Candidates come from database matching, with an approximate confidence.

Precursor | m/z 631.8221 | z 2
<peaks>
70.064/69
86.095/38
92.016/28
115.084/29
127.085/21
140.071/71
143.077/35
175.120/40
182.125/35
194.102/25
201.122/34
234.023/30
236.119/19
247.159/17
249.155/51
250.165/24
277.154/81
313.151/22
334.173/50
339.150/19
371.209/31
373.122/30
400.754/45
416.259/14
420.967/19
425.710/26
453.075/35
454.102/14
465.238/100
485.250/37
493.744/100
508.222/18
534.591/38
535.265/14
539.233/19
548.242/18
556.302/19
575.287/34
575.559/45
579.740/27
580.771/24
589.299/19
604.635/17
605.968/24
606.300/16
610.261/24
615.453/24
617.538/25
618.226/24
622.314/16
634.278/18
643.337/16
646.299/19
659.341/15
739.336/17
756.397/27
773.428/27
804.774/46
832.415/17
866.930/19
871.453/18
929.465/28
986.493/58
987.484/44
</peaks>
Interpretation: LYGPGDATEIAR
Estimated probability: 90%
Close rivals: none close
Modified residues: none | Elemental formula: C55H87N15O19 | Calculated mass: 1261.6303 Da | Mass error: -0.5 ppm | Share of listed intensity explained: 34% | Bonds covered: 5 of 11 | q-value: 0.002 | Protein: Magnesium chelatase (HFX_1268, I3R421) | Residues: 738-749 | Organism: Haloferax mediterranei
Peak annotations:
y1 175.12
y8 832.42
y9 929.47
y9^2+ 465.24
y10 986.49
y10^2+ 493.74
y11^2+ 575.29
b2 277.15
b3 334.17
y6-NH3 643.34
a2 249.16
immonium P 70.06
immonium L/I 86.10

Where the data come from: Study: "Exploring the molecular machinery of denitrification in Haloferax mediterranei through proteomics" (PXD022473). Sample origin: Haloferax mediterranei ATCC 33500. The sample: strain: R-4 (ATCC 33500); material: membrane fraction (detergent micelles); genotype: wild type; treatment: anaerobic with 50 mM nitrate (denitrifying); time: 6 days anaerobic incubation; medium: 20% salt water with 0.5% yeast extract; extract: Triton X-100 solubilised membrane proteins; method: reversed-phase peptide LC, positive ESI QTOF, Auto MS/MS. The digesting enzyme was trypsin. Fragmentation type: CID.